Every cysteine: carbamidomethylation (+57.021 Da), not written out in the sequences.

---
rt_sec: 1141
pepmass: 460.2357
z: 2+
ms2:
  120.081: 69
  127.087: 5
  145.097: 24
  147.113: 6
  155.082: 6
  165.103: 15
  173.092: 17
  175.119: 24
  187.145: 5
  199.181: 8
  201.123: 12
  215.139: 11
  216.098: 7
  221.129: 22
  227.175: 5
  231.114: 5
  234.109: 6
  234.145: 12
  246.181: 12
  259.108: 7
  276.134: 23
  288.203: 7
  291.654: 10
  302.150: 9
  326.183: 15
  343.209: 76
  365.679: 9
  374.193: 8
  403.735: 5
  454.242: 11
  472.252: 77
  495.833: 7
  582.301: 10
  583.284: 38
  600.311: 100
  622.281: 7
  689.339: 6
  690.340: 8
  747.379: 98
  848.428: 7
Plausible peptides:
- ATFQEPAR (confidence 0.99)
Molecular formula: C40H62N12O13
Calculated monoisotopic mass: 918.4559 Da
Explained intensity: 78%
Backbone bonds with an ion: 6 of 7
Order not fixed by the main ion series: P6-A7
Assignments: {"120.081": "immonium F", "145.097": "a2+", "155.082": "b2-H2O+", "173.092": "b2+", "175.119": "y1+", "276.134": "internal FQ", "291.654": "y5-H2O++", "302.150": "b3-H2O+", "326.183": "y3-NH3+", "343.209": "y3+", "365.679": "y6-NH3++", "374.193": "y6++", "454.242": "y4-H2O+", "472.252": "y4+", "582.301": "y5-H2O+", "583.284": "y5-NH3+", "600.311": "y5+", "747.379": "y6+", "848.428": "y7+"}

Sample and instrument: The specimen is from Moorella thermoacetica ATCC 39073. Recorded for this sample: strain: ATCC 39073. The protein sample was treated with trypsin for digestion. For these measurements the instrument was Orbitrap Fusion Lumos and fragmentation was done by HCD.